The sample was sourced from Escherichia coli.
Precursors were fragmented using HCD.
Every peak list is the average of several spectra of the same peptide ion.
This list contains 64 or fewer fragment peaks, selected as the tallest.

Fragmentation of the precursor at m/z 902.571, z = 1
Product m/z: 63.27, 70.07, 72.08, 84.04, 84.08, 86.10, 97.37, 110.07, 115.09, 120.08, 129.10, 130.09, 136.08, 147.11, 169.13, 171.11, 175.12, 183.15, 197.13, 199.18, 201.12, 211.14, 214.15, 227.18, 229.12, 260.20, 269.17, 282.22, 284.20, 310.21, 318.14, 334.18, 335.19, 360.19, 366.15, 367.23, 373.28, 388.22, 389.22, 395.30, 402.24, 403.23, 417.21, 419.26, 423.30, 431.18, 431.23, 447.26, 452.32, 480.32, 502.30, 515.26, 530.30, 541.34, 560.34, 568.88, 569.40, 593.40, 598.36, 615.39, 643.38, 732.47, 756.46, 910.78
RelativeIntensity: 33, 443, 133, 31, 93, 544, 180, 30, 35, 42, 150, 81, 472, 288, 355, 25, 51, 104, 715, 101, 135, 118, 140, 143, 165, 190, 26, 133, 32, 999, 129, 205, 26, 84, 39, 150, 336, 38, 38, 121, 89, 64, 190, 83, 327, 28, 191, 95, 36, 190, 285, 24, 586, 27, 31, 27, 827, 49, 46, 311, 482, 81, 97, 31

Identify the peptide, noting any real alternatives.
IGYPVIIK
Match probability: 0.99

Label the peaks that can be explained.
310.21 (PVI internal) | 569.40 (y(5)) | 197.13 (PV internal) | 530.30 (b(5)) | 86.10 (imm(L/I)) | 643.38 (b(6)) | 136.08 (imm(Y)) | 70.07 (imm(P)) | 169.13 (PV-CO internal) | 373.28 (y(3)) | 423.30 (PVII internal) | 615.39 (a(6)) | 147.11 (y(1)) | 502.30 (a(5)) | 334.18 (b(3)) | 431.23 (b(4)) | 260.20 (y(2)) | 417.21 (GYPV internal) | 129.10 (y(1)-H2O) | 227.18 (II internal) | 72.08 (imm(V)) | 318.14 (GYP internal) | 199.18 (II-CO internal) | 756.46 (b(7)) | 84.08 (imm(K-NH3)) | 360.19 (YPV internal) | 732.47 (y(6)) | 403.23 (a(4)) | 171.11 (b(2))

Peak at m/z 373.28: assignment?
The ion y(3) gives the peak at m/z 373.28; it corresponds to the last 3 residues (IIK), charge 1+.

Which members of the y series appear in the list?
y1, y2, y3, y5 and y6.

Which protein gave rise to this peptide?
Biotin carboxylase (accC, P24182), residues 152 to 159.

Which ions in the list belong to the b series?
b2, b3, b4, b5, b6 and b7.